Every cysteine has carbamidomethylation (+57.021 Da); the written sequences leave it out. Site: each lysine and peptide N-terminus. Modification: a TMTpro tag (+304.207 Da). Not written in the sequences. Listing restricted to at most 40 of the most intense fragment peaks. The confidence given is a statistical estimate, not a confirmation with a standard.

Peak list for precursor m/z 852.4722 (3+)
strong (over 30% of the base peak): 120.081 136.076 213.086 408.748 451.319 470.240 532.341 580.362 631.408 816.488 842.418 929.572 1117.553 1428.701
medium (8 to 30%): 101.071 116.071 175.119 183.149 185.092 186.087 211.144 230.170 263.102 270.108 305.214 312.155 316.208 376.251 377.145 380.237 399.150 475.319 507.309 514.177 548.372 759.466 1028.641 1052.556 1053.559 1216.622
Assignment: AVGVQGLVVPDVPLEETEMLR
P(correct): 99%
Next best: none
Modifications: only the fixed ones
Formula: C107[13C]7H192N26[15N]2O35S
Measured neutral mass: 2554.395 Da
Stretches of unproven order: P10-D11, P13-L20
Peaks accounted for: 101.071: imm. Q, 175.119: y_1, 305.214: tag ion, 312.155: int(VPD), 376.251: b_1, 475.319: b_2, 532.341: b_3, 631.408: b_4, 759.466: b_5, 816.488: b_6, 929.572: b_7, 1028.641: b_8, 1117.553: y_9, 1216.622: y_10, 1428.701: y_12

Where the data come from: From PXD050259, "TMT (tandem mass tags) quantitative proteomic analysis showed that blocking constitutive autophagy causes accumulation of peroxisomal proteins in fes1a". The biological source of the sample is Arabidopsis thaliana. Sample details: material: seedlings; medium: MS solid medium. Digestion: trypsin. Spectra were acquired by HCD fragmentation; the instrument was Q Exactive HF.